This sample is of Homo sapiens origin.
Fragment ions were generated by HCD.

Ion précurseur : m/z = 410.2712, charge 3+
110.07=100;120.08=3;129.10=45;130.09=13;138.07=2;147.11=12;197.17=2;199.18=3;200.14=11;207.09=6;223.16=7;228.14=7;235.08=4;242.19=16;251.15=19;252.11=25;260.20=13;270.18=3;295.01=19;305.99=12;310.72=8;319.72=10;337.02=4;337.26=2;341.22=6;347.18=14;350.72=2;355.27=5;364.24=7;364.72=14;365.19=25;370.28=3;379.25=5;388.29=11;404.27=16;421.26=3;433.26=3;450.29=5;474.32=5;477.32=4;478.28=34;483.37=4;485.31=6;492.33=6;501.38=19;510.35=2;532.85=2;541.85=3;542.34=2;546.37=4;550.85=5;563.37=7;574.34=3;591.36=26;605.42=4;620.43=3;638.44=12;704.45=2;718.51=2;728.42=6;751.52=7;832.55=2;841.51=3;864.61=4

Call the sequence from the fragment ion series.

Neutral precursor mass: 1227.792 Da, from m/z 410.2712 at charge 3+.

Here is the y series, read from the C-terminus and starting from water plus a proton (19.018):
y2 260.20: +241.18 = a gap (could be K + L/I, in either order)
y3 388.29: +128.09 = K
y4 501.38: +113.09 = L/I
y5 638.44: +137.06 = H
y6 751.52: +113.08 = L/I
y7 864.61: +113.09 = L/I
Interval from the last y ion to the full peptide (MH+): 364.19 = a gap that this step does not resolve

Start at 1.007 (a proton) and follow the b series from the N-terminus:
b2 252.11: +251.10 = a gap (could be H + N, in either order)
b3 365.19: +113.08 = L/I
b4 478.28: +113.09 = L/I
b5 591.36: +113.08 = L/I
b6 728.42: +137.06 = H
b7 841.51: +113.09 = L/I
Difference between MH+ less water and the last b ion: 369.28 = a gap that this step does not resolve

From these steps alone: [gap 251.10]LLLHLK[gap 241.18]. Mass does not tell L from I, so L stands for either.

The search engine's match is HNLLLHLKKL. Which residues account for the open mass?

251.10 = HN (calculated 251.102)
241.18 = KL (calculated 241.179)
Peptide mass: 1227.782 Da (calculated).

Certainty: confident, 99%
Peak identities:
110.07 imm(H)
200.14 int. NL-CO
223.16 int. LH-CO
228.14 int. NL
235.08 b(2)-NH3
242.19 y(2)-H2O
251.15 int. LH
252.11 b(2)
260.20 y(2)
319.72 y(5) 2+
341.22 int. NLL
347.18 b(3)-H2O
364.24 int. LLH
364.72 b(6) 2+
365.19 b(3)
370.28 y(3)-H2O
379.25 int. HLK
388.29 y(3)
404.27 prec-H2O 3+
421.26 b(7) 2+
450.29 a(4)
477.32 int. LLLH
478.28 b(4)
483.37 y(4)-H2O
485.31 b(8) 2+
492.33 int. LHLK
501.38 y(4)
546.37 y(9) 2+
563.37 a(5)
574.34 b(5)-NH3
591.36 b(5)
638.44 y(5)
728.42 b(6)
751.52 y(6)
841.51 b(7)
864.61 y(7)